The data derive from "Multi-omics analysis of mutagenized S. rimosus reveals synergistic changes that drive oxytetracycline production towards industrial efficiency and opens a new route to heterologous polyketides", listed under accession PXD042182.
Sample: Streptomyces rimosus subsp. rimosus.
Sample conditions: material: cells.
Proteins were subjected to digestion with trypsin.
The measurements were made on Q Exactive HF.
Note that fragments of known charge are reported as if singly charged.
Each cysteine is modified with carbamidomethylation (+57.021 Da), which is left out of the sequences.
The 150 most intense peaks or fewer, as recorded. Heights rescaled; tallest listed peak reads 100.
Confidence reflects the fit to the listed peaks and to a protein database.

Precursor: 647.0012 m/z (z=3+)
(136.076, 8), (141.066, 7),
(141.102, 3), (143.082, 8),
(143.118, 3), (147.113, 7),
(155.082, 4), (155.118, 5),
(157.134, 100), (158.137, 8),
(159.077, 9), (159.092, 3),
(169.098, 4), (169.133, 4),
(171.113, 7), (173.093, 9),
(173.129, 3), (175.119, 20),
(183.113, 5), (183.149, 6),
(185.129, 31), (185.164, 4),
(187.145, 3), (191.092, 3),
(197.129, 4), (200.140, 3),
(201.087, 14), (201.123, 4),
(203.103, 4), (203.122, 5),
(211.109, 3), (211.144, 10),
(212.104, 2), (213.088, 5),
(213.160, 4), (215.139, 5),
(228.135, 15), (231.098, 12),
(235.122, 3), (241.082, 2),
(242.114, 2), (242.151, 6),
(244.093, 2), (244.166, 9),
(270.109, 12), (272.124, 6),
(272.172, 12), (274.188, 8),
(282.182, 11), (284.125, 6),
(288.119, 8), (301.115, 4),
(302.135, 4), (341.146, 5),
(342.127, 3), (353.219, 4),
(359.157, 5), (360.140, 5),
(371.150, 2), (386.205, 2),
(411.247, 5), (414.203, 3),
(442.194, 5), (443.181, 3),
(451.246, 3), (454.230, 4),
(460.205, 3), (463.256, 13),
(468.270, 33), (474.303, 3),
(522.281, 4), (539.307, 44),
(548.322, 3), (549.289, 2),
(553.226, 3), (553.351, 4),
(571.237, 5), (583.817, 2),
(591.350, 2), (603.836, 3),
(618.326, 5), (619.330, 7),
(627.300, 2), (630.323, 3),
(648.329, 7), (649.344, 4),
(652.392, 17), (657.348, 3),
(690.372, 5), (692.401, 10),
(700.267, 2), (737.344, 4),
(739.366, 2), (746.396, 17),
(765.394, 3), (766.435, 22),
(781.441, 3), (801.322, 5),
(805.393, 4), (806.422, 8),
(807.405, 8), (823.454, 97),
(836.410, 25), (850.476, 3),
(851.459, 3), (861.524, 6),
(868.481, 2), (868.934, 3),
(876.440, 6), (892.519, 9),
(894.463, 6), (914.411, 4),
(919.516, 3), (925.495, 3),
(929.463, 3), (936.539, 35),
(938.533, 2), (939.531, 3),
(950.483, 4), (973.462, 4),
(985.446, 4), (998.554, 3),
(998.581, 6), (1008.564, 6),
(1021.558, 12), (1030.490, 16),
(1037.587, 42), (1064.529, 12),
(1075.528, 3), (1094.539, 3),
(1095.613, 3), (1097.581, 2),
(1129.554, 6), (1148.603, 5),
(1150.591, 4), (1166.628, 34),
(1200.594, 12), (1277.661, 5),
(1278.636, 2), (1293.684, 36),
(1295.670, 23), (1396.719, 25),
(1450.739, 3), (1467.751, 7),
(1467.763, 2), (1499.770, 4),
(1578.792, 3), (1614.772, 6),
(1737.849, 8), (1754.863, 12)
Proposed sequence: AIGTEATEETLGNLAGHVR, 0.99
PTMs: none | Formula: C81H135N25O30 | Calculated mass: 1937.9807 Da | Mass error: +0.6 ppm | Share of listed intensity explained: 60% | Bonds covered: 16 of 18 | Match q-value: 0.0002 | Protein: Nucleic acid/nucleotide deaminase of polymorphic system toxin (SRIMR7_10590, A0ABY3YZ05) | Residues: 318-336 | Species: Streptomyces rimosus | Neutral mass: 1937.982 Da | Order not fixed by the main ion series: A1-I2, T4-E5
Annotated peaks: [(175.119, "y1"), (274.188, "y2"), (411.247, "y3"), (468.270, "y4"), (539.307, "y5"), (652.392, "y6"), (766.435, "y7"), (823.454, "y8"), (936.539, "y9"), (1037.587, "y10"), (1166.628, "y11"), (583.817, "y11^2"), (1295.670, "y12"), (1396.719, "y13"), (1467.751, "y14"), (1754.863, "y17"), (185.129, "b2"), (242.151, "b3"), (451.246, "y4-17"), (522.281, "y5-17"), (806.422, "y8-17"), (919.516, "y9-17"), (1277.661, "y12-18"), (1278.636, "y12-17"), (1450.739, "y14-17"), (1578.792, "y15-18"), (1737.849, "y17-17"), (868.934, "y17-18^2"), (454.230, "b5-18"), (985.446, "b10-18"), (157.134, "a2"), (141.066, "int. GT-18"), (143.118, "int. IG-28"), (155.082, "int. AT-18"), (159.077, "int. GT"), (171.113, "int. IG"), (173.093, "int. AT"), (187.145, "int. TL-28"), (197.129, "int. TL-18"), (200.140, "int. NL-28"), (201.087, "int. EA"), (203.103, "int. TE-28"), (213.088, "int. TE-18"), (215.139, "int. TL"), (228.135, "int. NL"), (231.098, "int. TE"), (270.109, "int. GTE-18"), (284.125, "int. TEA-18"), (288.119, "int. GTE"), (302.135, "int. TEA"), (342.127, "int. TEE-18"), (359.157, "int. GTEA"), (360.140, "int. TEE"), (386.205, "int. TLGN"), (158.137, "a2 iso1")]